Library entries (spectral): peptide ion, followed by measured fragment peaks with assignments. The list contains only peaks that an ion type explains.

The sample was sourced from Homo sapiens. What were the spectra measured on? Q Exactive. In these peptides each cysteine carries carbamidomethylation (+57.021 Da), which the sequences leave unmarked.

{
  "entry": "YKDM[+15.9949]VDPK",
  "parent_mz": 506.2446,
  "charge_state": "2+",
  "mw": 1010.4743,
  "peakList": [[70.066,0.09,"imm P"],[84.081,0.14,"imm K-NH3"],[101.108,0.04,"imm K"],[129.102,0.48,"y1-H2O"],[130.086,0.03,"y1-NH3"],[136.076,0.09,"imm Y"],[147.113,0.15,"y1"],[226.155,0.15,"y2-H2O"],[227.139,0.02,"y2-NH3"],[244.166,1.00,"y2"],[263.070,0.07,"int(DM[+15.9949])"],[275.139,0.02,"b2-NH3"],[292.165,0.06,"b2"],[362.138,0.03,"int(DM[+15.9949]V)"],[407.192,0.04,"b3"],[424.714,0.01,"y7 2+"],[477.165,0.06,"int(DM[+15.9949]VD)"],[490.230,0.01,"b4-CH4SO"],[554.228,0.01,"b4"],[653.294,0.02,"b5"],[656.323,0.04,"y6-CH4SO"],[704.325,0.09,"b6-CH4SO"],[720.323,0.06,"y6"],[750.309,0.01,"b6-H2O"],[768.323,0.19,"b6"],[848.417,0.01,"y7"]]
}
Match confidence: 99%